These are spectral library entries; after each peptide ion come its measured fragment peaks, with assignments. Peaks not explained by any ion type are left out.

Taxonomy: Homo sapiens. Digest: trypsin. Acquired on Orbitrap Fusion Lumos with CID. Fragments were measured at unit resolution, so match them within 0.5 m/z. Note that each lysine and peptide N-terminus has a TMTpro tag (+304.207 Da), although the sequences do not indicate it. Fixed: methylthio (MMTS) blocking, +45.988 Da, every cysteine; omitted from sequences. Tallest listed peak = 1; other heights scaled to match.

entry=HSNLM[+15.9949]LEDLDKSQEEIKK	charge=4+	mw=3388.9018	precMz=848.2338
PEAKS
451.4|0.680 = y1+, 710.8|1.000 = y10+++, 756.5|0.245 = b4+, 883.7|0.225 = y2+, 951.6|0.928 = y8++, 1254.9|0.314 = y5+,
1260.6|0.418 = b8+, 1488.7|0.366 = b10+
Estimated probability: 99%

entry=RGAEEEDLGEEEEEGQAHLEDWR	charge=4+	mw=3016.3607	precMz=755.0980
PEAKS
361.2|0.215 = y2+, 362.1|0.032 = y2+ isotope, 546.2|0.076 = b7++, 602.8|0.022 = b8++, 695.8|0.037 = b10++, 760.6|0.036 = b11++,
825.0|0.051 = b12++, 855.4|0.033 = y6+, 856.4|0.012 = y6+ isotope, 886.6|1.000 = b21+++, 889.5|0.072 = b13++, 926.4|0.020 = y7+,
953.9|0.037 = b14++, 964.1|0.028 = y16++, 1046.6|0.041 = b16++, 1082.1|0.065 = b17++
Estimated probability: 99%